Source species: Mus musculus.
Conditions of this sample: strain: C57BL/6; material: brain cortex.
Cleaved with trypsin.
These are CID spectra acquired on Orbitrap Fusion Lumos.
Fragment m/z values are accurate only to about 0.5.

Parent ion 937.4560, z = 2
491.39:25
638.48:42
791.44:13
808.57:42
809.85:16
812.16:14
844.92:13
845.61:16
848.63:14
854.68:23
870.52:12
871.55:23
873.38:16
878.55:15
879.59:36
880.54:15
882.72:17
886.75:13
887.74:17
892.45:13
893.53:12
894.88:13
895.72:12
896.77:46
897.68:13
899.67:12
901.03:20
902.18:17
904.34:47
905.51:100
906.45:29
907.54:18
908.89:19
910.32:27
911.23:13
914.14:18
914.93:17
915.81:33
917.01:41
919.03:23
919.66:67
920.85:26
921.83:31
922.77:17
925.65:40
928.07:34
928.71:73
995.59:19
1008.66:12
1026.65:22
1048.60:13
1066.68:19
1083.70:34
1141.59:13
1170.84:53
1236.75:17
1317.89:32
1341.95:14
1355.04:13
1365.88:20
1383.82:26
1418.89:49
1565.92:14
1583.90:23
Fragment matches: y5 at 491.39, y6 +F at 638.48, y8 +GL at 808.57, y9 +A at 879.59, y10 +M(ox) at 1026.65, y11 +G at 1083.70, y12 +S at 1170.84, y13 +M(ox) at 1317.89, y14 +T at 1418.89, y17++ +ASL at 845.61, b8 at 791.44, b9 +G at 848.63, b10 +M(ox) at 995.59, b13 +AGL at 1236.75, b14 +F at 1383.82, b16 +SI at 1583.90, y10-H2O at 1008.66, b11-H2O at 1048.60, b16-H2O at 1565.92, b11 or y11-NH3 at 1066.68, precursor-H2O++ at 928.71, y9 13C at 880.54
ID: SPASLTM(ox)SGM(ox)AGLFSISGK
Assignment confidence: secure, 99%
Runners-up: none close
Modified residues: oxidation on M7 and oxidation on M10 | Elemental formula: C79H132N20O28S2 | Precursor error: +0.7 ppm | Intensity explained: 38% | Cleavages seen: 11 of 18 | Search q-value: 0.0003 | Protein match: Thioredoxin-related transmembrane protein 4 (Tmx4, Q8C0L0) | Protein positions: 147-165 | Protein's organism: Mus musculus | Observed mass: 1872.897 Da